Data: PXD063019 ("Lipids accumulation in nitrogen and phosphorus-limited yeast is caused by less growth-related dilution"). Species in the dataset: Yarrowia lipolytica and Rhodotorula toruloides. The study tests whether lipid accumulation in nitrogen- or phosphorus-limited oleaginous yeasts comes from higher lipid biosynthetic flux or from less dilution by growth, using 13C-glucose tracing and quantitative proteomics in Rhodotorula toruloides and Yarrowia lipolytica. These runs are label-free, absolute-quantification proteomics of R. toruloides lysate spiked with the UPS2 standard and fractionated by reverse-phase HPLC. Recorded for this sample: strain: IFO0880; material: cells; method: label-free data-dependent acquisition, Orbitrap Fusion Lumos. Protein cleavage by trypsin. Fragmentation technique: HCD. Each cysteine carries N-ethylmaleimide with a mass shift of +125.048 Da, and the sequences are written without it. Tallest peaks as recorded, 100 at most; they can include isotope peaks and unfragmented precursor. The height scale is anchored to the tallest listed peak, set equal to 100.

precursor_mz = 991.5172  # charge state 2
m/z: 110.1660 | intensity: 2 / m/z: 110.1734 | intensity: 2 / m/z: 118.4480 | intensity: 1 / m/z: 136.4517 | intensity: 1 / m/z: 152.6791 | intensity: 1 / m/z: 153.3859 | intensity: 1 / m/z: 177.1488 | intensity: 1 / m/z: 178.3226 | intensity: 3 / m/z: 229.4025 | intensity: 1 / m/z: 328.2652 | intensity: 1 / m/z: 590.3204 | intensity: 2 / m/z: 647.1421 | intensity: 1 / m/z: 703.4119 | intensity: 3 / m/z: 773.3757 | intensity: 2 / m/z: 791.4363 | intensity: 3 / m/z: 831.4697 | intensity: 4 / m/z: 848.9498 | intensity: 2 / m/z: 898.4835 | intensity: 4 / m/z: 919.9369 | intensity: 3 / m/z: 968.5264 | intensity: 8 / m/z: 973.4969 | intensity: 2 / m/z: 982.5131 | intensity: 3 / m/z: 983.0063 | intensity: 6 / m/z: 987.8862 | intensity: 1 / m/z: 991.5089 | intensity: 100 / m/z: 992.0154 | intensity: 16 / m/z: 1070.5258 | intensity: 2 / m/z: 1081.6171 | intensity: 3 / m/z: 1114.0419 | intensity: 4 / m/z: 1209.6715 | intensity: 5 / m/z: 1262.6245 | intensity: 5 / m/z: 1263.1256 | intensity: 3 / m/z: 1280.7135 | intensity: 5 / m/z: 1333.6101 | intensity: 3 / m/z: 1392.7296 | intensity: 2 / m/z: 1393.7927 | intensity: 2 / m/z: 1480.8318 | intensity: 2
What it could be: {"ADVDTSLAQLHQLAGTVSR": "confident, 99%"}
Modified residues: none; Formula: C83H140N26O30; Calculated monoisotopic mass: 1981.0229 Da; Intensity explained: 29%; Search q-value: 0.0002; Protein: t-SNARE affecting a late Golgi compartment protein 1 (FGENESH: predicted gene_18.23, A0A0K3CVZ9)
Peak assignments: 590.3204 = y6, 703.4119 = y7, 773.3757 = b8, 791.4363 = y15++, 831.4697 = y8, 848.9498 = y16++, 898.4835 = y17++, 968.5264 = y9, 982.5131 = prec-H2O++, 983.0063 = prec-NH3++, 1081.6171 = y10, 1209.6715 = y11, 1262.6245 = b12-NH3, 1280.7135 = y12, 1392.7296 = b13, 1393.7927 = y13, 1480.8318 = y14